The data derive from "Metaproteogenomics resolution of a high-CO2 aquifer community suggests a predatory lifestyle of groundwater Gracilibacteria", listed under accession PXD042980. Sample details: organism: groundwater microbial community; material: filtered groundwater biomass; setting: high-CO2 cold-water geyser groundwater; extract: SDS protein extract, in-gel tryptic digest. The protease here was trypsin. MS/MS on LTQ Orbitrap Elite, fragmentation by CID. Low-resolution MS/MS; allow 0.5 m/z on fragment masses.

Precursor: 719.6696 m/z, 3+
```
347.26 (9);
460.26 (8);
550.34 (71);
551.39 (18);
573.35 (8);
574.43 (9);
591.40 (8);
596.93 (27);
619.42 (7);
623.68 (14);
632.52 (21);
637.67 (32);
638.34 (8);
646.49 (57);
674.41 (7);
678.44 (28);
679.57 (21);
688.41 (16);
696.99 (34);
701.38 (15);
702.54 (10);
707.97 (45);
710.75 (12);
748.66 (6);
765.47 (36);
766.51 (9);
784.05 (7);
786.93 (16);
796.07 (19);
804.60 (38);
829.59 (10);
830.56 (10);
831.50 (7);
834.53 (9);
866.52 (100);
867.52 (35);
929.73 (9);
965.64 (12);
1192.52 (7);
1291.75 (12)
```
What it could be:
  GGLDFTKDDENVTSQPFMR (prob. 90%)
Modifications: none | Formula: C92H141N25O33S | Mass error: +1.2 ppm | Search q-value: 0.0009 | Observed mass: 2155.987 Da | Residues the ladder does not order: G1-T6, K7-N11, P16-R19
Ions assigned:
- 550.34: y4
- 551.39: y4+i
- 573.35: b6-18
- 591.40: b6
- 596.93: b11^2
- 637.67: b12-18^2
- 646.49: b12^2
- 678.44: y5
- 696.99: b13^2
- 765.47: y6
- 766.51: y6+i
- 784.05: y13^2
- 804.60: b15^2
- 834.53: b8 or y14^2
- 866.52: y7
- 867.52: y7+i
- 965.64: y8 or y16^2
- 1192.52: b11
- 1291.75: b12